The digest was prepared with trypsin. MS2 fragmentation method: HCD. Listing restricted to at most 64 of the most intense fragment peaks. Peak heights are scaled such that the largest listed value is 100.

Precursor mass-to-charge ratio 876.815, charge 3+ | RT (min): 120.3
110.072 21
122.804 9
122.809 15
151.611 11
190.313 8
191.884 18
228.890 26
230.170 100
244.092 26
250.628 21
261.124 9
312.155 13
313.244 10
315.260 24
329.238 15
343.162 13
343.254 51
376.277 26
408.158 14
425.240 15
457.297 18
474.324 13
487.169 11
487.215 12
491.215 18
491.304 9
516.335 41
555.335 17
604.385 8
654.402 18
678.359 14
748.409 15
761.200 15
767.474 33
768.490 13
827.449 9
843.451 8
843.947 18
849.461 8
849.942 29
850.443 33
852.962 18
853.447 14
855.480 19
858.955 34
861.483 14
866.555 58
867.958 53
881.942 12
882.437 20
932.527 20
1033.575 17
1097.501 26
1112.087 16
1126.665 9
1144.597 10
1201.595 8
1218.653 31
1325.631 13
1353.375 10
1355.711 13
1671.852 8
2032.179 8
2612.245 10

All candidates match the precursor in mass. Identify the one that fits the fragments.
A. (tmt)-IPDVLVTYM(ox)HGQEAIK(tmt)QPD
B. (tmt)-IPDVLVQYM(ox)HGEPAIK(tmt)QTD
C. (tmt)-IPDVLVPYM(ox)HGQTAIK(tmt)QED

C, peptide (tmt)-IPDVLVPYM(ox)HGQTAIK(tmt)QED. Tally of matched b and y ions: 6 for A, 6 for B and 14 for C.

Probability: 99%
Explained peaks: H immonium = 110.072 | whole tag = 230.170 | internal PDV = 312.155 | a1+ = 315.260 | b1+ = 343.254 | internal PYM(ox) = 408.158 | internal PDVL = 425.240 | b3+ = 555.335 | b4+ = 654.402 | y10++ = 678.359 | y4+ = 748.409 | b5+ = 767.474 | y13-CH4SO++ = 849.942 | y13-CH4SO++ iso1 = 850.443 | parent-CH4SO+++ = 855.480 | y5+ = 861.483 | b6+ = 866.555 | y13++ = 881.942 | y13++ iso1 = 882.437 | y6+ = 932.527 | y7+ = 1033.575 | b8+ = 1126.665 | y8-NH3+ = 1144.597 | y9+ = 1218.653 | y10+ = 1355.711